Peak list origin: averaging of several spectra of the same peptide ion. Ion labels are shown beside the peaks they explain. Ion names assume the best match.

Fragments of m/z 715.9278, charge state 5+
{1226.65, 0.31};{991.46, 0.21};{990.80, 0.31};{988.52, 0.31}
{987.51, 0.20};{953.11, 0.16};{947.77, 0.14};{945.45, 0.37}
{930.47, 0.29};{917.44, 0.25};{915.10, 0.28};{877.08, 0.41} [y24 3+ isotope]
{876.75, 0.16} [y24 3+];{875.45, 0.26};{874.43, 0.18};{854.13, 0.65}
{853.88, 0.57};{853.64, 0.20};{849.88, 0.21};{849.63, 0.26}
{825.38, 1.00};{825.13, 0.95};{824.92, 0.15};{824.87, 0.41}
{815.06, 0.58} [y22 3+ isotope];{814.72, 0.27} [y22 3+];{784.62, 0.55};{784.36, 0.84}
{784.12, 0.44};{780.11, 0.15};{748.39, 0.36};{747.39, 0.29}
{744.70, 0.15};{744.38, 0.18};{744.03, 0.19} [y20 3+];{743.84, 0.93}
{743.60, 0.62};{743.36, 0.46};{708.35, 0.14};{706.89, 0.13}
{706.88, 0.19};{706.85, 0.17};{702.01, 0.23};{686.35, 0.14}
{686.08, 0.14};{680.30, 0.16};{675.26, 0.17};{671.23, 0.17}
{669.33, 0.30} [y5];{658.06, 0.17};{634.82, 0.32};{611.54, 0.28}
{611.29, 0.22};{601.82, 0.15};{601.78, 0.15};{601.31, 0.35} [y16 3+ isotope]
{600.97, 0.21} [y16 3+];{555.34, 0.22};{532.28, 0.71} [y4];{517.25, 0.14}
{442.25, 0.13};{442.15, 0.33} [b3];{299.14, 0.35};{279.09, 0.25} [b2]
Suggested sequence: YDYYN(+0.98)DLGEPDKGEDHARPVLGGSQEHPYPR (moderate); else YDYYNDLGEPDKGEDHARPVLGGSQ(+0.98)EHPYPR (very low)

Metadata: The biological source of the sample is Zea mays. Spectra were acquired by CID fragmentation.